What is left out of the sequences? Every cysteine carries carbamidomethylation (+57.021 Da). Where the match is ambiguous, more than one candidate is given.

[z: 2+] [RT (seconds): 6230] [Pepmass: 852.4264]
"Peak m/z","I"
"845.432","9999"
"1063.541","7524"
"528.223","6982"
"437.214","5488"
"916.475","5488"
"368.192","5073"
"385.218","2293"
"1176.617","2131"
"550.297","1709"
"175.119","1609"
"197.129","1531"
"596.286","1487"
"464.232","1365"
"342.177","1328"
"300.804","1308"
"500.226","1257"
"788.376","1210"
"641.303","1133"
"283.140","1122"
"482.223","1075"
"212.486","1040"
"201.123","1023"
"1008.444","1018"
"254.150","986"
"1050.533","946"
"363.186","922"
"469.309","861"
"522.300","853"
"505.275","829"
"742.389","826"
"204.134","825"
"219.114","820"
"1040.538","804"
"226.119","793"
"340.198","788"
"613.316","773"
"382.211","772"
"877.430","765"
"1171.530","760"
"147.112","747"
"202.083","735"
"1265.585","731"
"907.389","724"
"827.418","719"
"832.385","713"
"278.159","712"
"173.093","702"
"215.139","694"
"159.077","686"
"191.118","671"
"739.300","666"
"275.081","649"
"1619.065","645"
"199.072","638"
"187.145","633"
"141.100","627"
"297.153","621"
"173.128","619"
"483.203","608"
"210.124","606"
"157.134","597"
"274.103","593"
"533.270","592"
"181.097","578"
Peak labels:
845.43 → y(8)
1063.54 → y(10)
528.22 → b(5)
916.48 → y(9)
368.19 → b(4)
1176.62 → y(11)
197.13 → b(2)
464.23 → y(4)
500.23 → a(5)
788.38 → b(7)
641.30 → b(6)
283.14 → int. PAN
201.12 → int. VT
254.15 → b(3)
363.19 → y(3)
219.11 → int. FA
340.20 → a(4)
147.11 → y(1)
827.42 → y(8)-H2O
191.12 → int. FA-CO
275.08 → int. NC
173.13 → int. VT-CO
Likeliest peptide: [Delta:H(2)C(2)]-LGGNCIFAPANVTSEK
Chance of being right: 0.90
Modified residues: an acetaldehyde adduct on the N-terminus
Monoisotopic mass: 1702.8349 Da
Explained intensity: 56%
Protein match: 3-hydroxyacyl-CoA dehydrogenase type-2 (Hsd17b10, O70351)
Residues: 54-69
Order not fixed by the main ion series: L1-G2, P9-V12, S14-E15

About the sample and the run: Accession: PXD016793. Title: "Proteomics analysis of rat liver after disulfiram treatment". The sample material stems from Rattus norvegicus. Sample details: strain: Sprague-Dawley; material: liver; treatment: disulfiram; dose: 100 mg/kg body weight; medium: standard diet; time: 12 weeks. Proteins were digested with trypsin. Spectra were acquired by HCD fragmentation; the instrument was Q Exactive.